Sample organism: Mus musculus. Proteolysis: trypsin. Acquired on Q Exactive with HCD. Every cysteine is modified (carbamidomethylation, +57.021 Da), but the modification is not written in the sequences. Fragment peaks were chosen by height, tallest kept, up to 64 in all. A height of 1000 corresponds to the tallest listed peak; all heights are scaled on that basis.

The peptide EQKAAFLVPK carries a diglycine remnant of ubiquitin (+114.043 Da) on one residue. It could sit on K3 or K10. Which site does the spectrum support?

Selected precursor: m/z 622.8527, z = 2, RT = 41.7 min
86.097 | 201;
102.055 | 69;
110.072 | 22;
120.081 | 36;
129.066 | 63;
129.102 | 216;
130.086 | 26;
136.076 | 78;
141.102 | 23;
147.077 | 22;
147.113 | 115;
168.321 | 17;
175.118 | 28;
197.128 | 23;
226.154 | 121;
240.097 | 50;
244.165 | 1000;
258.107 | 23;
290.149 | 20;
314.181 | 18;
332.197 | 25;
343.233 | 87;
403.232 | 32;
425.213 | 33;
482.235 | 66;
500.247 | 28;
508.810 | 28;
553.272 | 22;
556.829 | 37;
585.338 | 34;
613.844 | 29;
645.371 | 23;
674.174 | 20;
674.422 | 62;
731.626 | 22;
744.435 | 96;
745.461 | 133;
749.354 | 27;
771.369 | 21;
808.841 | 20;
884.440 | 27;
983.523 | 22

For y1 at 147.113, y2 at 244.165 and y7 at 745.461, K3 gives a match and placement on K10 gives none. The site is K3, and the peptide is written EQK(+114.04)AAFLVPK.

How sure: 99%
Peak identities:
| m/z | ion |
|---|---|
| 147.11 | y1 +K |
| 244.17 | y2 +P |
| 343.23 | y3 +V |
| 674.42 | y6 +AFL |
| 745.46 | y7 +A |
| 258.11 | b2 +EQ |
| 500.25 | b3 +K(+114.04) |
| 129.10 | y1-H2O |
| 130.09 | y1-NH3 |
| 226.15 | y2-H2O |
| 240.10 | b2-H2O |
| 482.24 | b3-H2O |
| 553.27 | b4-H2O |
| 771.37 | b6-H2O |
| 983.52 | b8-H2O |
| 102.06 | a1 |
| 613.84 | p-H2O++ |
| 197.13 | VP internal |
| 290.15 | AAF internal |
| 314.18 | K(+114.04)A internal |
| 332.20 | AFL internal |
| 403.23 | AAFL internal |
| 86.10 | immonium L/I |
| 120.08 | immonium F |